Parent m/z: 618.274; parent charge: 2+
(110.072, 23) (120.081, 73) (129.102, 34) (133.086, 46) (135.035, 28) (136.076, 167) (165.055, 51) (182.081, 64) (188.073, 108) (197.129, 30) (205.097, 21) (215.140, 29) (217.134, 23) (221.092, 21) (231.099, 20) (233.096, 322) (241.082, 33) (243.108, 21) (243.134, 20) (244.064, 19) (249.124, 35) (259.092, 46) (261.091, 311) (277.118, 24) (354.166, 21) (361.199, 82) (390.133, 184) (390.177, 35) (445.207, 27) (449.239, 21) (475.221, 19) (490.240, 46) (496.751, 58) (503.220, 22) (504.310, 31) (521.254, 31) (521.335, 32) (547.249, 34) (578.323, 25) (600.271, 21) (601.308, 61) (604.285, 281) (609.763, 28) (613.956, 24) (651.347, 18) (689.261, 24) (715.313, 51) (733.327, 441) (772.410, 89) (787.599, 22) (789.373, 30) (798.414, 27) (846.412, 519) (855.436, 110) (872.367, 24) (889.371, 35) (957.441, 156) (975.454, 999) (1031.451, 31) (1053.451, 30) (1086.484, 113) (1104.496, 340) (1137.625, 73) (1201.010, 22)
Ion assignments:
- 975.454: y7
- 846.412: y6
- 733.327: y5
- 1104.496: y8
- 233.096: a2
- 261.091: b2
- 604.285: y4
- 390.133: b3
- 957.441: y7-H2O
- 1086.484: y8-H2O
- 361.199: y2
- 715.313: y5-H2O
- 259.092: EE internal
- 490.240: y3
- 241.082: EE-H2O internal
- 1031.451: b8
- 215.140: EL-CO internal
- 609.763: prec-NH3²⁺
- 503.220: b4
- 205.097: y1
- 231.099: EE-CO internal
- 243.134: EL internal
- 475.221: a4
Candidate peptides: {"MEELENERW": "99%"}
Molecular formula: C52H78N14O19S | Calculated mass: 1234.5288 Da | Share of listed intensity explained: 71% | Bond coverage: 8 of 8 | Protein: F-BAR and double SH3 domains protein 2 (FCHSD2, O94868) | Residues: 414-422 | Protein's organism: Homo sapiens | Measured neutral mass: 1234.533 Da | Order taken from the database: none

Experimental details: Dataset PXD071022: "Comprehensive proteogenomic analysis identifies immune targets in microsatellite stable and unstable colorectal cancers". Species sampled: Homo sapiens. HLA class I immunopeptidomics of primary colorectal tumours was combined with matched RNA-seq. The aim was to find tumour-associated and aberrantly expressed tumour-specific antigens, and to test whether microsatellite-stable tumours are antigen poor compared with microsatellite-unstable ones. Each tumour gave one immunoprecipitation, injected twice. Conditions of this sample: material: primary tumor tissue (colon); clinical group: colorectal signet ring cell carcinoma; extract: HLA class I peptides (W6/32 immunoprecipitation). Enzyme: none (no digestion step). Spectrometer: Orbitrap Ascend.